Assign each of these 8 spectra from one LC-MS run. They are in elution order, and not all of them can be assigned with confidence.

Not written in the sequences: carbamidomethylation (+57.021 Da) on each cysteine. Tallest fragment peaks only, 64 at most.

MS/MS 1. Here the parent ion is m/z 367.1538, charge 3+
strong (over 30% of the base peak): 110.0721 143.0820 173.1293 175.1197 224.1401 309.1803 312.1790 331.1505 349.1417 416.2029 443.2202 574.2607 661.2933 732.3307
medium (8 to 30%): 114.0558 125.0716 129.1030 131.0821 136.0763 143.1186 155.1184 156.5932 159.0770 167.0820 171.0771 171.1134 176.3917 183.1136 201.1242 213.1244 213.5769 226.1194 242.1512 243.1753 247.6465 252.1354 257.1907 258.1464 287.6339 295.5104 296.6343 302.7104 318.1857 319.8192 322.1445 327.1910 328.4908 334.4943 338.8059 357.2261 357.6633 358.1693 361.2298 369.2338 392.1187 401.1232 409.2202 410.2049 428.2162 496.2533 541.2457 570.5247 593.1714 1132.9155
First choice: S(ph)TVASMMHR, leaning, 80%; ST(ph)VASMMHR, doubtful, 20%
Localization is not certain.
Fragment annotation (best match):
175.1197  y1
312.1790  y2
156.5932  y2^2+
443.2202  y3
574.2607  y4
287.6339  y4^2+
661.2933  y5
331.1505  y5^2+
732.3307  y6
416.2029  y7^2+
322.1445  y5-18^2+
357.6633  y6-18^2+
171.0771  b2-98
428.2162  b5-98
334.4943  precursor-98^3+
131.0821  internal AS-28
143.1186  internal VA-28
159.0770  internal AS
171.1134  internal VA
173.1293  internal TV-28
183.1136  internal TV-18
201.1242  internal TV
258.1464  internal VAS
110.0721  imm. H

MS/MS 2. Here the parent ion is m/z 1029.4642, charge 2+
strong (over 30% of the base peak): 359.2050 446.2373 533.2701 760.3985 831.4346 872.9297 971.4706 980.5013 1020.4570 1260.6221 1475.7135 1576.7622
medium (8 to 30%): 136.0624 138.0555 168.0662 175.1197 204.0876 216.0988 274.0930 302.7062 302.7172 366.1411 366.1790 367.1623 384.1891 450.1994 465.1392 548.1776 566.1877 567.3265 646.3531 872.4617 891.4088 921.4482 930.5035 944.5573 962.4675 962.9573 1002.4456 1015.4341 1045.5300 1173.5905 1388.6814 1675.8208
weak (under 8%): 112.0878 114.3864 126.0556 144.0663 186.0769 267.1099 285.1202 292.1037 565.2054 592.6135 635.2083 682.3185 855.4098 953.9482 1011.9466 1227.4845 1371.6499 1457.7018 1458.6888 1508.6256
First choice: QSS(ph)VTSQSQDVANLSSPSR, fairly confident, 95%; QS(ph)SVTSQSQDVANLSSPSR, doubtful, 5%
Localization is not certain.
Error: +3.7 ppm; Backbone bonds with an ion: 16 of 18
Fragment annotation (best match):
175.1197  y1
359.2050  y3
446.2373  y4
533.2701  y5
646.3531  y6
760.3985  y7
831.4346  y8
930.5035  y9
1045.5300  y10
1173.5905  y11
1260.6221  y12
1388.6814  y13
1475.7135  y14
1576.7622  y15
1675.8208  y16
216.0988  b2
1227.4845  b11
1371.6499  y13-17
1457.7018  y14-18
1458.6888  y14-17
872.9297  y17-98^2+
285.1202  b3-98
384.1891  b4-98
465.1392  b4-17
565.2054  b5-18
566.1877  b5-17
1508.6256  b14-17
1020.4570  precursor-18^2+
112.0878  imm. R-17

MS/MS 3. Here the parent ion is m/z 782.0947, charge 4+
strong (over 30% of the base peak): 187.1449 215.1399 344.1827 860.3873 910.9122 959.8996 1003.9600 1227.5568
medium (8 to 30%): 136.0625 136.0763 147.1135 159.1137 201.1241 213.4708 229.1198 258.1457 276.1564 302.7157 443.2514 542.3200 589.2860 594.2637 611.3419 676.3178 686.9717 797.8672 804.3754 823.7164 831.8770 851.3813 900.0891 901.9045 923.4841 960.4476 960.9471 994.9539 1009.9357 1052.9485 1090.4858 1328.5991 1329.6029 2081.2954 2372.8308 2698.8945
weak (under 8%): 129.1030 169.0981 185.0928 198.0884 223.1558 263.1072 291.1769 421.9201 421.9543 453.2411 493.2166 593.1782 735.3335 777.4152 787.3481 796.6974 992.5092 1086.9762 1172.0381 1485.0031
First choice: TLEVVS(ph)PSQSVTGS(ph)AGHTPYYQSPTDEK, leaning, 80%; TLEVVSPS(ph)QSVTGS(ph)AGHTPYYQSPTDEK, doubtful, 10%; TLEVVS(ph)PSQSVTGSAGHT(ph)PYYQSPTDEK, doubtful, 5%
Localization is not certain.
Source protein: Microtubule-associated protein 1B (MAP1B, P46821)
Fragment annotation (best match):
147.1135  y1
276.1564  y2
589.2860  y5
676.3178  y6
804.3754  y7
1227.5568  y10
1328.5991  y11
959.8996  y17^2+
1052.9485  y19^2+
215.1399  b2
344.1827  b3
443.2514  b4
542.3200  b5
129.1030  y1-18
258.1457  y2-18
787.3481  y7-17
831.8770  y15-98^2+
860.3873  y16-98^2+
910.9122  y17-98^2+
960.4476  y18-98^2+
1003.9600  y19-98^2+
611.3419  b6-98
923.4841  b9-98
1090.4858  b10-18
187.1449  a2
185.0928  internal PS
201.1241  internal VT
229.1198  internal EV
136.0763  imm. Y
960.9471  y18-98^2+ isotope
1329.6029  y11 isotope

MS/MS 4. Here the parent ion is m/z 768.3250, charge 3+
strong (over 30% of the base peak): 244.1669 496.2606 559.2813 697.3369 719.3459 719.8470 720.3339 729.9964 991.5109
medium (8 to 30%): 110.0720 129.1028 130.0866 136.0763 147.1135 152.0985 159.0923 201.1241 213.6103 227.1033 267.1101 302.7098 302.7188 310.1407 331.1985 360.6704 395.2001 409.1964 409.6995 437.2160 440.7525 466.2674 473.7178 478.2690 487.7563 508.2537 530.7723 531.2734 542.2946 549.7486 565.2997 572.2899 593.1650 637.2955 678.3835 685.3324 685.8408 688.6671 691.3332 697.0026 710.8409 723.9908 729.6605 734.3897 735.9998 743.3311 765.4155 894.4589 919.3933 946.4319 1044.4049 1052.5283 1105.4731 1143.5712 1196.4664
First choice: HEGLAET(ph)PETS(ph)PESLSFSPK, confident, 98%
Error: +3.8 ppm; Backbone bonds with an ion: 15 of 19; Source protein: Ankyrin-2 (ANK2, Q01484)
Fragment annotation:
147.1135  y1
244.1669  y2
331.1985  y3
478.2690  y4
565.2997  y5
678.3835  y6
765.4155  y7
894.4589  y8
991.5109  y9
496.2606  y9^2+
743.3311  y13^2+
267.1101  b2
437.2160  b4
508.2537  b5
637.2955  b6
1044.4049  b9
129.1028  y1-18
130.0866  y1-17
530.7723  y10-98^2+
720.3339  b7-98
360.6704  b7-98^2+
409.1964  b8-98^2+
946.4319  b9-98
473.7178  b9-98^2+
201.1241  internal SL
227.1033  internal PE
110.0720  imm. H
531.2734  y10-98^2+ isotope

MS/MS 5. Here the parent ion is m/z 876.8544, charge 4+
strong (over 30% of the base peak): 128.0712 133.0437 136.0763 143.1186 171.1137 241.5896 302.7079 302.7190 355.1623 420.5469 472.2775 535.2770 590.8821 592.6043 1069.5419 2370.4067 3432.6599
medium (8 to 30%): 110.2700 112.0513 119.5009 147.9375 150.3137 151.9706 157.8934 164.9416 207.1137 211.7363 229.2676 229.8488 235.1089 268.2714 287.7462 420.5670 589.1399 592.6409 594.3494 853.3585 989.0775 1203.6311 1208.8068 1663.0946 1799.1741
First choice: GPAES(ph)PDEGITTTEGEGECEQT(ph)PEELEPVEK, doubtful, 20%; GPAES(ph)PDEGIT(ph)TTEGEGECEQTPEELEPVEK, doubtful, 10%; GPAES(ph)PDEGITT(ph)TEGEGECEQTPEELEPVEK, doubtful, 5%; GPAES(ph)PDEGITTT(ph)EGEGECEQTPEELEPVEK, doubtful, 5%
Localization is not certain.
Fragment annotation (best match):
472.2775  y4
1069.5419  y9
535.2770  y9^2+
355.1623  b4
133.0437  imm. C(cam)

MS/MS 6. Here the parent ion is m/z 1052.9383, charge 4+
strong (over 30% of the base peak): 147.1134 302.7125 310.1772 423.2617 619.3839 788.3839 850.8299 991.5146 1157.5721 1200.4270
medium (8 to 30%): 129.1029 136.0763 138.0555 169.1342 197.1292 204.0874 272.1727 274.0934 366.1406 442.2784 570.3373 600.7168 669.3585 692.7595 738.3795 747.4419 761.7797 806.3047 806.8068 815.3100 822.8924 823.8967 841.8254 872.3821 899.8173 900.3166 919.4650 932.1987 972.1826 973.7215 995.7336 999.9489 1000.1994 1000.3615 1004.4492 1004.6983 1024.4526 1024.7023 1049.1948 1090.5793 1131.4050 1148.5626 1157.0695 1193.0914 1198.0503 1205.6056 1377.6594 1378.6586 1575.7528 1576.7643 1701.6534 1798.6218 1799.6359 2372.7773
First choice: ICDGHGCEAMS(ph)PSSSAAPVSSGLQS(ph)PTGDDVDEQPVIYK, leaning, 80%
Fragment annotation:
147.1134  y1
310.1772  y2
423.2617  y3
619.3839  y5
747.4419  y6
991.5146  y8
1090.5793  y9
1205.6056  y10
1377.6594  y12
1575.7528  y14
788.3839  y14^2+
1000.3615  b9
1131.4050  b10
1798.6218  b17
899.8173  b17^2+
129.1029  y1-18
822.8924  y15-98^2+
1157.0695  y22-98^2+
1200.4270  b11-98
600.7168  b11-98^2+
692.7595  b13-98^2+
815.3100  b16-98^2+
850.8299  b17-98^2+
169.1342  internal PV-28
197.1292  internal PV
136.0763  imm. Y
900.3166  b17^2+ isotope
1157.5721  y22-98^2+ isotope
1378.6586  y12 isotope
1576.7643  y14 isotope
1799.6359  b17 isotope

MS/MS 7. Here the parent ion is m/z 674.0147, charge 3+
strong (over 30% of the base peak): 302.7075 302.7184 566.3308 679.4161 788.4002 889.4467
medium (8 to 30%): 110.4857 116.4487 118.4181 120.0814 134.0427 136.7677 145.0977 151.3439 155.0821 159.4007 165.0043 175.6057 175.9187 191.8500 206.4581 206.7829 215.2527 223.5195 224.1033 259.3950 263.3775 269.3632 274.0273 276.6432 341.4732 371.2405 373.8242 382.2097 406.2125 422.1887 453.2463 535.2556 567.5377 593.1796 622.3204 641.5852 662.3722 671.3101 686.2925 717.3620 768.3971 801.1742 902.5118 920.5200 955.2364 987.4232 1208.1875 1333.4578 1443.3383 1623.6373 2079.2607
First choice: APGGGLILPGSLTAS(ph)LECVK, fairly confident, 90%
Error: +5.5 ppm; Backbone bonds with an ion: 7 of 19; Source protein: APC membrane recruitment protein 2 (AMER2, Q8N7J2)
Fragment annotation:
406.2125  y3
535.2556  y4
987.4232  y8
671.3101  y12^2+
453.2463  b6
566.3308  b7
679.4161  b8
920.5200  b11
717.3620  y6-98
788.4002  y7-98
889.4467  y8-98
622.3204  y12-98^2+
902.5118  b11-18
155.0821  internal PG
382.2097  internal PGGGL

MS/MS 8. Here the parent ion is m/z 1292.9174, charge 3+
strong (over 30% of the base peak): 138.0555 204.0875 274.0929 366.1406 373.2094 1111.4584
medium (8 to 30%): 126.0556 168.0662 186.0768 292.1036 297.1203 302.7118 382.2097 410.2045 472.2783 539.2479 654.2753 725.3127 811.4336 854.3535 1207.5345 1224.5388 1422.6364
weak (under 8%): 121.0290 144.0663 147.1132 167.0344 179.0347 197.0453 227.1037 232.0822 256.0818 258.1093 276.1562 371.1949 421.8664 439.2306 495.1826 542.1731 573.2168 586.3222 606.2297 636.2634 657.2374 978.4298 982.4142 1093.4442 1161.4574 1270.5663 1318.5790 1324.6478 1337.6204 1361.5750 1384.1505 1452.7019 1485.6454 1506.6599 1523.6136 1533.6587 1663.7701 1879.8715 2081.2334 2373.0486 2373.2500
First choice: (pyro)-QQGLEDAEQELLSDDASSVSQIQSQTQS(ph)PQNVPEK, confident, 99%
Error: +2.1 ppm; Backbone bonds with an ion: 20 of 34; Source protein: Gamma-adducin (ADD3, Q9UEY8)
Fragment annotation:
147.1132  y1
276.1562  y2
373.2094  y3
472.2783  y4
586.3222  y5
811.4336  y7
978.4298  y8
1207.5345  y10
1422.6364  y12
1663.7701  y14
1270.5663  y23^2+
297.1203  b3
410.2045  b4
539.2479  b5
654.2753  b6
725.3127  b7
854.3535  b8
982.4142  b9
1111.4584  b10
1224.5388  b11
1337.6204  b12
1318.5790  y11-17
1324.6478  y12-98
1452.7019  y13-98
1533.6587  y13-17
636.2634  b6-18
1093.4442  b10-18
382.2097  a4
227.1037  internal PE
258.1093  internal EQ
371.1949  internal QEL
439.2306  internal PQNV

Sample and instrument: Species sampled: Homo sapiens. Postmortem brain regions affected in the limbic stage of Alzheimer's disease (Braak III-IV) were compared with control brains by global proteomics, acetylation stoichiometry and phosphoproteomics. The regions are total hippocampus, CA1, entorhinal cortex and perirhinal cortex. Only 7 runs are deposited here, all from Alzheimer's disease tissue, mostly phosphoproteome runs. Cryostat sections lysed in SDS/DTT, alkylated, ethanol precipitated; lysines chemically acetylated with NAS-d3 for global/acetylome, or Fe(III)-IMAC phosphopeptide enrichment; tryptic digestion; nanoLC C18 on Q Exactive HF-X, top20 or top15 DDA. Sample conditions: material: brain tissue, perirhinal cortex; clinical group: Alzheimer's disease (Braak stage III-IV); extract: Fe(III)-IMAC phosphopeptide enrichment. Protein digestion was performed with trypsin. Fragmented by HCD.